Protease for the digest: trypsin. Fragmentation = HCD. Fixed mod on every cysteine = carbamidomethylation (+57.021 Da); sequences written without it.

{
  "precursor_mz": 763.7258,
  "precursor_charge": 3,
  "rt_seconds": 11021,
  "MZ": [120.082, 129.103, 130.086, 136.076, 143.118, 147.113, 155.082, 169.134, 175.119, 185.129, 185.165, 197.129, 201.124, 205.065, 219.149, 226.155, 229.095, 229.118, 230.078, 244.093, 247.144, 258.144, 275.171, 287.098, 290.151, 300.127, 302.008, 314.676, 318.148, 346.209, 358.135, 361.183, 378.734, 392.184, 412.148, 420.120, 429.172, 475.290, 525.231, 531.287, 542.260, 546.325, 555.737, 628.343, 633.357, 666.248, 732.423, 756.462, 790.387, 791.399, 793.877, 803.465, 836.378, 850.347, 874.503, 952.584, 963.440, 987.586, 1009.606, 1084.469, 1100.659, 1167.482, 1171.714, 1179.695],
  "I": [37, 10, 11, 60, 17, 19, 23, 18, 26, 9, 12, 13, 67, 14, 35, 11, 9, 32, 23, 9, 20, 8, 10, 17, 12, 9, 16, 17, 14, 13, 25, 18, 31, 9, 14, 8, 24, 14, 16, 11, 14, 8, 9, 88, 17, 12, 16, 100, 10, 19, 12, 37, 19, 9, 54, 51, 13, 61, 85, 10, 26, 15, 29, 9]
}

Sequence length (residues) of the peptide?
The peptide has 23 residues.

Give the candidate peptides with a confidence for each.
FVSGCDPSIM[Oxidation]GIGPVPAISGALK
Est. probability: 95%

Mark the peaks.
120.082	immonium F
129.103	y1-18
130.086	y1-17
147.113	y1
219.149	a2
247.144	b2
258.144	internal-ISG
318.148	internal-IM[Oxidation]G
378.734	y8^2
420.120	internal-SGCD
475.290	y5
756.462	y8
850.347	b8
952.584	y10
1009.606	y11
1167.482	b11

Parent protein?
3-ketoacyl-CoA thiolase, mitochondrial (ACAA2, P42765), residues 283 to 305.

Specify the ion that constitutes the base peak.
The peak at m/z 756.462 is assigned to y8, which represents the last 8 residues (PAISGALK), charge 1+.

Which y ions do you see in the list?
y1, y5, y8, y10 and y11.